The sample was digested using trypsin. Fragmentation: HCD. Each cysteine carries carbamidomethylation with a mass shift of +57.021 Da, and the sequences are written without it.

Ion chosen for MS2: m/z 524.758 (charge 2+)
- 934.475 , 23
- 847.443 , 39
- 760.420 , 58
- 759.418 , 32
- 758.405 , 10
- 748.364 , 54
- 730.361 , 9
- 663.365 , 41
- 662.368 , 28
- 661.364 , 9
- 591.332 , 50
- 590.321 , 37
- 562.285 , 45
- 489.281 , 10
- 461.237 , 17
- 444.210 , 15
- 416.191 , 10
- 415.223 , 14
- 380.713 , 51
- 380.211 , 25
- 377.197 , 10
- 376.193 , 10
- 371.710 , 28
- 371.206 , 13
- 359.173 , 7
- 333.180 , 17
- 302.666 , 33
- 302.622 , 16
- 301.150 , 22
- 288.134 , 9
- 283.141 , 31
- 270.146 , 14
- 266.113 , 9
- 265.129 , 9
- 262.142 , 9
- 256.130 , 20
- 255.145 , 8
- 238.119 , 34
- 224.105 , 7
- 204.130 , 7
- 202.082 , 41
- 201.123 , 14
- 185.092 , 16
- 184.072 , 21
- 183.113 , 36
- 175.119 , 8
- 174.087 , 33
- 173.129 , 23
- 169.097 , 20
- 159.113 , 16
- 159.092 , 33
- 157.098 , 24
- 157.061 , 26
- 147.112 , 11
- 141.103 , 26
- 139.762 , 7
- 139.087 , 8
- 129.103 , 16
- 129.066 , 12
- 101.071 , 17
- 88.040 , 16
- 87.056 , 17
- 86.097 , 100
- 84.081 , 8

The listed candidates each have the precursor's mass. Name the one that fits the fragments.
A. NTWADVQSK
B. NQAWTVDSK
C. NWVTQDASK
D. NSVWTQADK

D, namely NSVWTQADK.

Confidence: firm
Peak annotations:
* 84.081 = Imm-K-NH3
* 87.056 = a1
* 88.040 = Imm-D
* 101.071 = Imm-Q
* 129.103 = y1-H2O
* 147.112 = y1
* 159.092 = Imm-W
* 174.087 = a2
* 184.072 = b2-H2O
* 202.082 = b2
* 262.142 = y2
* 283.141 = b3-H2O
* 301.150 = b3
* 333.180 = y3
* 416.191 = internal-WTQ
* 444.210 = y4-NH3
* 461.237 = y4
* 562.285 = y5
* 730.361 = y6-H2O
* 748.364 = y6
* 847.443 = y7
* 934.475 = y8